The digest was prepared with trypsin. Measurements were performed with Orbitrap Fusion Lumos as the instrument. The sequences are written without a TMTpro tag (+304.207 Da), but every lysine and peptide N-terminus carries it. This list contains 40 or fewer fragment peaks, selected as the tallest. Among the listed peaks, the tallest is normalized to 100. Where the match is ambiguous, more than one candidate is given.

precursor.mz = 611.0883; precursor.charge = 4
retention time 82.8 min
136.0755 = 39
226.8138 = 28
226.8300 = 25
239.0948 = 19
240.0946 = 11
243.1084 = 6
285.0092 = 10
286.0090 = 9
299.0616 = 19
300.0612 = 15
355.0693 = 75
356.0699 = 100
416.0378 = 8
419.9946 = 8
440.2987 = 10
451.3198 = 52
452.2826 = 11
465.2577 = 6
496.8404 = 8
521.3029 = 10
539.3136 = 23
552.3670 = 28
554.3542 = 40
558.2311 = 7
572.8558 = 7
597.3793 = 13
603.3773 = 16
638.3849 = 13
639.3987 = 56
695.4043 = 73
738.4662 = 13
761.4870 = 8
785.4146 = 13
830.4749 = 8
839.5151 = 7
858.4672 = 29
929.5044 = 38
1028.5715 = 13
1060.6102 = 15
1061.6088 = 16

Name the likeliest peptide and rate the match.
FSVGYAVQNFNATVSTK
P(correct): 0.99
Close rivals: none

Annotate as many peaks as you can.
b4: 695.40
y3: 639.40
y1: 451.32
imm(Y): 136.08
b6: 929.50
b5: 858.47
y2: 552.37
b2: 539.31
b7: 1028.57
y4: 738.47
b3: 638.38
b1: 452.28
b2-H2O: 521.30
a5: 830.47
y5: 839.52
internal QN: 243.11

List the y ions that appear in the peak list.
y1, y2, y3, y4 and y5.

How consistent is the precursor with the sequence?
Compared with the calculated m/z (611.0885), the error amounts to -0.3 ppm.